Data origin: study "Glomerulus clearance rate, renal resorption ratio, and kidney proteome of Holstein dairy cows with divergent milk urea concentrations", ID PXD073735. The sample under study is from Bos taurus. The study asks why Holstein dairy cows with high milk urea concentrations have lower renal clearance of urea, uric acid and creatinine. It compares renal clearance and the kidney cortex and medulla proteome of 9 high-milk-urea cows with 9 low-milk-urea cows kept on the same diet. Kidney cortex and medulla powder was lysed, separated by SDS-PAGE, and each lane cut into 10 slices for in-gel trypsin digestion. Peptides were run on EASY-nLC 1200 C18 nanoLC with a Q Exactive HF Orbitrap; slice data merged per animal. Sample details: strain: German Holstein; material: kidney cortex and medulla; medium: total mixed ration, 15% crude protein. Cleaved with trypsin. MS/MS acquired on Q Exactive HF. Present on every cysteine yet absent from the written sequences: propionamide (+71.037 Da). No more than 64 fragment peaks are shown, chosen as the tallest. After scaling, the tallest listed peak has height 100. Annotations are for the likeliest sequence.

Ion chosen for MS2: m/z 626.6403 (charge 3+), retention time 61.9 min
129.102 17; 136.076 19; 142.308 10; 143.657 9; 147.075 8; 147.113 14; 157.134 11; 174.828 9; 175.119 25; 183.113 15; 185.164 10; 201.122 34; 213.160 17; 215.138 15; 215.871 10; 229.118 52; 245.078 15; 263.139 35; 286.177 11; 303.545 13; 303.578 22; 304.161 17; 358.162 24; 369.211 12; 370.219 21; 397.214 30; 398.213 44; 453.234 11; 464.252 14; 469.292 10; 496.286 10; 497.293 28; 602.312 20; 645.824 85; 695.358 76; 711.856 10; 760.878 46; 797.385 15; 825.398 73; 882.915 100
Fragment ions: y1+ 175.119; a2+ 201.122; b2+ 229.118; internal DE 245.078; y2+ 304.161; b3+ 358.162; y7++ 464.252; y9++ 602.312; y10++ 645.824; y11++ 695.358; y12++ 760.878; y6-NH3+ 797.385; y13++ 825.398; y14++ 882.915
Matches:
- IDEMVSFELPQREER (0.99)
Modifications: none
Chemical formula: C80H128N22O28S
Intensity explained: 59%
Bonds covered: 9 of 14
Stretches of unproven order: F7-E8, L9-E13